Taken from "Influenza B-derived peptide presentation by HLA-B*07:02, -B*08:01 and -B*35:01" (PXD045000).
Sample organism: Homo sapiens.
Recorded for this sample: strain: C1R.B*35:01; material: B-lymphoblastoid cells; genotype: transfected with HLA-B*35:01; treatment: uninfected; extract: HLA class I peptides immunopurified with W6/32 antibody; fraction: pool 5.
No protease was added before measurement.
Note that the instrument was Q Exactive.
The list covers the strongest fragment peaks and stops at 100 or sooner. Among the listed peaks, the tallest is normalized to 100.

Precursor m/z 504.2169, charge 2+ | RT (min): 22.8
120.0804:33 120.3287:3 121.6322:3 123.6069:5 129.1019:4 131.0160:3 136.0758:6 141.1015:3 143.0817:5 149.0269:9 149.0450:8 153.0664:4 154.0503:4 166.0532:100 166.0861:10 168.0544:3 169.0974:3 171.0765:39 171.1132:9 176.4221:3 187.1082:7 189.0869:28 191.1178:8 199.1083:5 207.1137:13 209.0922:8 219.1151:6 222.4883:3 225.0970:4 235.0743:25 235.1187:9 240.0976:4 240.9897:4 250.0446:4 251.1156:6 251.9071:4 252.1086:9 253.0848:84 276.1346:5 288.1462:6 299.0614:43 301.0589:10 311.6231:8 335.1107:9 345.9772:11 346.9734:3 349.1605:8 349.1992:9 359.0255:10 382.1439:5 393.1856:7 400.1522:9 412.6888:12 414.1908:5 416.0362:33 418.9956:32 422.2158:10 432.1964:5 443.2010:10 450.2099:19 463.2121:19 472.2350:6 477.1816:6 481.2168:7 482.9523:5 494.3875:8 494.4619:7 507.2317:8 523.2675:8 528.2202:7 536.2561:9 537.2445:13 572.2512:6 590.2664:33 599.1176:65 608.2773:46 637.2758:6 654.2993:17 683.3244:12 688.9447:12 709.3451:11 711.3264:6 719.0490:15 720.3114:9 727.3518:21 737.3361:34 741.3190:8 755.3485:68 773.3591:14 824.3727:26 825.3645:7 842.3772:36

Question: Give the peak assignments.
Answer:
mz,ion
166.05,y1
253.08,y2
400.15,y3
199.11,b2
450.21,b4
537.24,b5
608.28,b6
755.35,b7
842.38,b8
189.09,y2-64
235.07,y2-18
382.14,y3-18
432.20,b4-18
590.27,b6-18
737.34,b7-18
824.37,b8-18
412.69,b8-18(2+)
171.11,a2
422.22,a4
727.35,a7
225.10,internal-HS
252.11,internal-NH
349.16,internal-PNH
443.20,internal-HSAF
507.23,internal-PNHSA
654.30,internal-PNHSAF
120.08,immonium F

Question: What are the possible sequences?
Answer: TPNHSAFSM[Oxidation] (prob. 99%)

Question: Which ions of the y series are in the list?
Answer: y1, y2 and y3.